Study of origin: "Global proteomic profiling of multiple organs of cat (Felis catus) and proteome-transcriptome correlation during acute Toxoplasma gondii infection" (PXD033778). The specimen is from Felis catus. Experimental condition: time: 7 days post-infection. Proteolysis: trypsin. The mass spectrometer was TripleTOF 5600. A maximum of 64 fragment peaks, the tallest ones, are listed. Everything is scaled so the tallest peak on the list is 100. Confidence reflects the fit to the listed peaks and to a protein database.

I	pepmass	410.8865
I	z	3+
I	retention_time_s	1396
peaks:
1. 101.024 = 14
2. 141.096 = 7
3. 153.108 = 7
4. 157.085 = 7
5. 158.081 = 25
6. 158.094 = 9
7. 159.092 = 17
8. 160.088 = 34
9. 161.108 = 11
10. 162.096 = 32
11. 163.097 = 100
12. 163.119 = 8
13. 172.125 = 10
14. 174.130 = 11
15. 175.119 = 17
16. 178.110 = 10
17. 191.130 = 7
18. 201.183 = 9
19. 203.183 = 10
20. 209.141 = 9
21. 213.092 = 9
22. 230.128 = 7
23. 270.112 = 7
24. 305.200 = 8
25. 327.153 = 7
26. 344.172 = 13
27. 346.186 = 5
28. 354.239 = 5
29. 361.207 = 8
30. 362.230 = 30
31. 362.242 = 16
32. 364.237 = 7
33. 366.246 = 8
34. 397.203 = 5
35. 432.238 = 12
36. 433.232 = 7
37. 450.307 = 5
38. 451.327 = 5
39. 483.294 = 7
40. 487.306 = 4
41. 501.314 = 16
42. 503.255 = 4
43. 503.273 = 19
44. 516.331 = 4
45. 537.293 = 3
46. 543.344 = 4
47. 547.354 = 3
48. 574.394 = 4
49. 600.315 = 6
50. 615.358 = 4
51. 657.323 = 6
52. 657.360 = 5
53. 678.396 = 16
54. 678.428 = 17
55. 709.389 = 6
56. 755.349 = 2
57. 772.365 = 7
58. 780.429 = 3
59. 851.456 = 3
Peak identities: y1 175.119, y3 432.238, y4 503.273, y5 600.315, y7 772.365, b1 362.230, y1-NH3 158.094, y2-NH3 344.172, y7-NH3 755.349, immonium W 159.092
Match: (itraq8)-GPDGPAAWR [secure]
Modifications: an iTRAQ 8-plex tag on the N-terminus; Calculated mass: 1229.6460 Da; Explained intensity: 20%; Bond coverage: 6 of 8; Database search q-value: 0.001; From protein: HOOK N-terminal domain-containing protein (CCDC88B, A0ABI7ZCE6); Position in protein: 81-89; Protein's organism: Felis catus; Observed mass: 1229.638 Da; Order not fixed by the main ion series: D3-G4, A7-W8